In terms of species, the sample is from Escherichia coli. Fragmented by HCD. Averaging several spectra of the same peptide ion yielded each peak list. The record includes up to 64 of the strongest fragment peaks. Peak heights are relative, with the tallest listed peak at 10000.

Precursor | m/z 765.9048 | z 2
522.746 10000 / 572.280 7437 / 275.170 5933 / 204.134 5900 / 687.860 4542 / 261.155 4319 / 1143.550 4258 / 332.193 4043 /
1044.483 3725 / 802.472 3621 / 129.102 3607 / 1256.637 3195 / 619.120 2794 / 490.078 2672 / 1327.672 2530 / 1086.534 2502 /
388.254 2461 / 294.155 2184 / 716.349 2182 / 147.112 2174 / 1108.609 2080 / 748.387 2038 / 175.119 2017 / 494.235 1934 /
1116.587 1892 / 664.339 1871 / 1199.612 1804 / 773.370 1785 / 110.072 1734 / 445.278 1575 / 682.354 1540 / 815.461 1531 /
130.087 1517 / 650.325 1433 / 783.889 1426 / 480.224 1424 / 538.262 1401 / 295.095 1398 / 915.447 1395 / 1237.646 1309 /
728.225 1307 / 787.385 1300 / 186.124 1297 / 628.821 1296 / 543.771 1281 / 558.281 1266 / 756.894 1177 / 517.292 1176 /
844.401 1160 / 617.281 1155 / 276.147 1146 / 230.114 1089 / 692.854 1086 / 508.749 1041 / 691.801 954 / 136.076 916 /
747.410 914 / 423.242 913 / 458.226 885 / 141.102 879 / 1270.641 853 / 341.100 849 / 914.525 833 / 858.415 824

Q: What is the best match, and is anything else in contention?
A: GVHEGHVAAE[Carbamidomethyl]VIAGK
Assignment confidence: confident, 99%

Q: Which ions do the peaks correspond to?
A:
b10++	522.746
b11++	572.280
y3+	275.170
y2+	204.134
y13++	687.860
b11+	1143.550
b10+	1044.483
a2+	129.102
b12+	1256.637
b13+	1327.672
y4+	388.254
b3+	294.155
b7+	716.349
y1+	147.112
y11+	1108.609
b13++	664.339
imm H	110.072
y8+	815.461
y1-NH3+	130.087
b5+	480.224
y12+	1237.646
b8+	787.385
y2-H2O+	186.124
b12++	628.821
prec-H2O++	756.894
y10-H2O++	517.292
b6+	617.281
b3-H2O+	276.147
b14++	692.854
y9+	914.525
b9+	858.415